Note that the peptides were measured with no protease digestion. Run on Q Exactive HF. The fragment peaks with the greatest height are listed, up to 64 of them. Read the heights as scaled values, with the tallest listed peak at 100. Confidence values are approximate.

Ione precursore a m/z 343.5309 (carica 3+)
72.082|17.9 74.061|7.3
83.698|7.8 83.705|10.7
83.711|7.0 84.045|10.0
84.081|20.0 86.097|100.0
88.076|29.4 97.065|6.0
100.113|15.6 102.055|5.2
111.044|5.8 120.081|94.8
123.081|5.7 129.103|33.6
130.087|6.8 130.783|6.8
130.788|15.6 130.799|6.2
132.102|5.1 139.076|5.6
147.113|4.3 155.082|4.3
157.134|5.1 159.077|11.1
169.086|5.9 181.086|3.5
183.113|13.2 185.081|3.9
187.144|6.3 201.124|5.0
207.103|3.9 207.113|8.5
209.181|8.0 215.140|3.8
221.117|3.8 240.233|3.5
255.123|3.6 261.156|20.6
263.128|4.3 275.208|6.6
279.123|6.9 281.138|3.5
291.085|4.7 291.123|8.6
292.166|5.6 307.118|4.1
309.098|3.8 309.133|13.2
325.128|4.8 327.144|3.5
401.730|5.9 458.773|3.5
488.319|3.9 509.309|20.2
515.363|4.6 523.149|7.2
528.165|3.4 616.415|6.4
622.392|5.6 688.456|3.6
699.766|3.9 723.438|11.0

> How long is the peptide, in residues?
9 amino acid residues.

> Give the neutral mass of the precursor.
Neutral mass: 1027.571 Da; formula: (m/z − 1.00728) × 3.

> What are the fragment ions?
147.113	y1 +K
74.061	y1 2+
275.208	y2 +K
509.309	y4 +AY
622.392	y5 +L
723.438	y6 +T
129.103	y1-H2O
130.087	y1-NH3
207.113	a2
84.081	imm. K-NH3
86.097	imm. L/I
120.081	imm. F

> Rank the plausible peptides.
FSATLAYKK, very high, 99%

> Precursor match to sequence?
Theory gives m/z 343.5307; the error is then +0.6 ppm.

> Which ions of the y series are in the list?
y1, y2, y4, y5 and y6.

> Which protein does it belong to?
Dedicator of cytokinesis protein 2 (DOCK2, Q92608), residues 704 to 712.